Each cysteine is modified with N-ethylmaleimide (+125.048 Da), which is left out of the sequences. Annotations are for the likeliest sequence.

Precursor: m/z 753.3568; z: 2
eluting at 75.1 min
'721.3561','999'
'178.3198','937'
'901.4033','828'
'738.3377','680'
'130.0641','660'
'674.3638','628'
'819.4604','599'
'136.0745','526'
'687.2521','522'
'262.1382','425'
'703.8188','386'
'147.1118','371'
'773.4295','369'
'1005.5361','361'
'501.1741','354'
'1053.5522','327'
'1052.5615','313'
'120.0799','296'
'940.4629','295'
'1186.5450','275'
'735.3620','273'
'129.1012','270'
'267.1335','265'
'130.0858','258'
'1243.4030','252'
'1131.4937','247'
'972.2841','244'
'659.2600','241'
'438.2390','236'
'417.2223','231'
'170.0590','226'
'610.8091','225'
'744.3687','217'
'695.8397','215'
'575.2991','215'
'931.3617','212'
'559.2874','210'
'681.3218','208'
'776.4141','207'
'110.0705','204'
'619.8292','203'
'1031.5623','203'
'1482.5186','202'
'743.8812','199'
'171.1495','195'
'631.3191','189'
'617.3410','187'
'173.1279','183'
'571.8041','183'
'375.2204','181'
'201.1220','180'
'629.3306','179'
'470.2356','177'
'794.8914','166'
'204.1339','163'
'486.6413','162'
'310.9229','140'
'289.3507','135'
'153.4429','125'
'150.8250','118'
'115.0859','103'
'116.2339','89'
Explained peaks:
m/z 110.0705: imm H
m/z 120.0799: imm F
m/z 129.1012: y1-H2O+
m/z 130.0858: y1-NH3+
m/z 147.1118: y1+
m/z 262.1382: y2+
m/z 375.2204: y3+
m/z 501.1741: b4+
m/z 571.8041: y9++
m/z 659.2600: a5+
m/z 687.2521: b5+
m/z 695.8397: y11++
m/z 721.3561: parent-CH4SO++
m/z 819.4604: y7+
m/z 931.3617: b7+
m/z 1005.5361: y8+
m/z 1131.4937: b9+
Peptide call: DM[+15.9949]THWPFTVIDK
Conf.: very strong, 99%
Competing matches: -
Molecular formula: C69H100N16O20S
Matched intensity: 32%
Backbone bonds with an ion: 8 of 11
Residues the ladder does not order: M2-T3, P6-F7, T8-V9

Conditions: The study covers Yarrowia lipolytica and Rhodotorula toruloides. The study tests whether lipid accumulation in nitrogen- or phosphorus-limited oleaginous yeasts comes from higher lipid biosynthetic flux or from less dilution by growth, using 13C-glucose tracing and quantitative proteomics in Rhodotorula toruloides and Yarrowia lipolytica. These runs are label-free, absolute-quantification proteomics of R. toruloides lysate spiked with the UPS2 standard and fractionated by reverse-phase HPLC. Experimental condition: strain: IFO0880; material: cells; method: label-free data-dependent acquisition, Orbitrap Fusion Lumos. Enzyme: trypsin. For these spectra the fragmentation method was HCD.